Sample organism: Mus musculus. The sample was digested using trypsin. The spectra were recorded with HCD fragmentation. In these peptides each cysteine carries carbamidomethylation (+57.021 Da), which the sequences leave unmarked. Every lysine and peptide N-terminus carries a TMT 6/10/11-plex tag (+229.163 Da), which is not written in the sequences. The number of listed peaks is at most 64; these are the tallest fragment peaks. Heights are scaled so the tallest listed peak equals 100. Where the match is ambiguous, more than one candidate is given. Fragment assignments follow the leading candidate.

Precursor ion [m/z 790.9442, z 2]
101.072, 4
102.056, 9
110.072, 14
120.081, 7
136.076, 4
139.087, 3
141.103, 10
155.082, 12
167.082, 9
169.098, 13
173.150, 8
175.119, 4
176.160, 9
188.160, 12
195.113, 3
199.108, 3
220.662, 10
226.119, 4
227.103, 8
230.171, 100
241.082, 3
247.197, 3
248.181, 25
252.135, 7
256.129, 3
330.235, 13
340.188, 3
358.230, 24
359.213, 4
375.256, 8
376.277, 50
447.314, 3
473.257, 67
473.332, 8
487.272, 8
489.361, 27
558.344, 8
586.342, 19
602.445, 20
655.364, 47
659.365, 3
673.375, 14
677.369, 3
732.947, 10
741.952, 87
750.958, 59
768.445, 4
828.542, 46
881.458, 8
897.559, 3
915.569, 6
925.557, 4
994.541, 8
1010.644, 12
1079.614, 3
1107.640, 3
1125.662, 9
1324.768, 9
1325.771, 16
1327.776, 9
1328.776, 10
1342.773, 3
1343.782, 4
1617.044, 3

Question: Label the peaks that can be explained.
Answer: 101.072 is imm. Q; 102.056 is imm. E; 199.108 is int. PE-CO; 227.103 is int. PE; 230.171 is intact tag; 330.235 is a1; 340.188 is int. PEL; 358.230 is b1; 376.277 is y1; 473.257 is b2; 489.361 is y2; 558.344 is a3; 586.342 is b3; 602.445 is y3; 655.364 is b4-H3PO4; 741.952 is precursor-H3PO4^2; 828.542 is y5; 881.458 is b6-H3PO4; 897.559 is y6-H3PO4; 994.541 is b7-H3PO4; 1010.644 is y7-H3PO4

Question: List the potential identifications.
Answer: QDLS[Phospho]PELLK, 99%

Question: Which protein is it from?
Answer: Rab3 GTPase-activating protein non-catalytic subunit (Rab3gap2, Q8BMG7), residues 947 to 955.